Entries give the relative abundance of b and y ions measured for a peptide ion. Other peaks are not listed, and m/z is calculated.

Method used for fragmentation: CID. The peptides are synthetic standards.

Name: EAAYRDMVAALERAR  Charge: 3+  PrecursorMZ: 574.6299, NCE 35
175.119 10 y1
201.632 30 y3^2
246.156 10 y2
322.696 7 y5^2
358.214 13 y6^2
393.733 20 y7^2
402.257 7 y3
435.187 3 b4
443.267 13 y8^2
468.716 3 b8^2
504.234 3 b9^2
508.787 100 y9^2
566.301 30 y10^2
591.289 7 b5
644.384 13 y5
706.315 43 b6
715.421 13 y6
725.883 13 y12^2
738.867 53 b13^2
761.401 13 y13^2
774.385 53 b14^2
786.458 13 y7
837.356 17 b7
936.424 13 b8
1007.461 13 b9
1078.499 10 b10
1320.625 13 b12

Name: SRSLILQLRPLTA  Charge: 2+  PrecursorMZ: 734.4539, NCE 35
244.140 10 b2
331.172 6 b3
399.745 4 y7^2
401.239 13 y4
444.257 4 b4
534.338 90 b9^2
557.341 37 y5
582.864 4 b10^2
612.887 4 y11^2
639.406 15 b11^2
670.425 48 y6
689.930 60 b12^2
690.938 15 y12^2
798.483 67 y7
911.567 100 y8
1024.651 35 y9
1067.668 8 b9
1137.735 23 y10
1224.767 62 y11

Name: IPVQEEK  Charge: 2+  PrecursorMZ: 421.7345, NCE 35
211.144 5 b2
276.155 11 y2
310.213 1 b3
316.666 3 y5^2
365.193 100 y6^2
405.198 1 y3
533.257 5 y4
567.314 16 b5
632.325 20 y5
696.356 3 b6
729.378 42 y6

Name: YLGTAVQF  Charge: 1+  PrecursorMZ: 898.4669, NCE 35
277.155 4 b2
294.145 6 y2
334.176 6 b3
393.213 12 y3
435.224 6 b4
464.250 4 y4
506.261 21 b5
565.298 7 y5
605.329 96 b6
622.320 29 y6
733.388 100 b7
735.404 3 y7

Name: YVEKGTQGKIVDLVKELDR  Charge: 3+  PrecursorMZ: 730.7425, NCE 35
263.139 8 b2
290.146 2 y2
330.687 4 y5^2
380.222 2 y6^2
392.182 8 b3
403.230 9 y3
436.764 14 y7^2
494.277 5 y8^2
496.264 3 b9^2
520.277 5 b4
532.273 24 y4
543.811 8 y9^2
552.806 11 b10^2
577.298 4 b5
600.353 34 y10^2
602.340 9 b11^2
659.854 7 b12^2
660.367 61 y5
664.401 4 y11^2
678.346 7 b6
692.912 8 y12^2
716.396 9 b13^2
756.941 5 y13^2
759.436 22 y6
765.930 6 b14^2
806.404 9 b7
807.465 17 y14^2
829.977 5 b15^2
835.975 100 y15^2
863.426 4 b8
872.520 25 y7
894.499 11 b16^2
900.023 41 y16^2
951.041 2 b17^2
964.544 52 y17^2
987.547 24 y8
991.521 9 b9
1008.554 42 b18^2
1014.078 1 y18^2
1086.615 18 y9
1104.605 2 b10
1199.699 6 y10
1203.673 3 b11
1318.700 3 b12

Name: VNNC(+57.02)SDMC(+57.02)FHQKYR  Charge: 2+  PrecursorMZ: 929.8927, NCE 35
328.162 4 b3
338.182 11 y2
466.277 17 y3
488.192 8 b4
575.224 3 b5
585.271 10 y8^2
594.336 37 y4
633.228 4 b10^2
642.784 3 y9^2
686.300 12 y10^2
690.251 23 b6
731.395 45 y5
761.305 3 b12^2
766.316 17 y11^2
821.292 6 b7
823.337 60 y12^2
842.837 5 b13^2
878.463 42 y6
880.359 31 y13^2
981.322 2 b8
1038.494 23 y7
1169.534 100 y8
1265.450 28 b10
1284.561 22 y9
1371.593 17 y10
1393.508 22 b11
1521.603 15 b12
1531.624 4 y11
1645.667 1 y12
1684.667 4 b13
1759.710 2 y13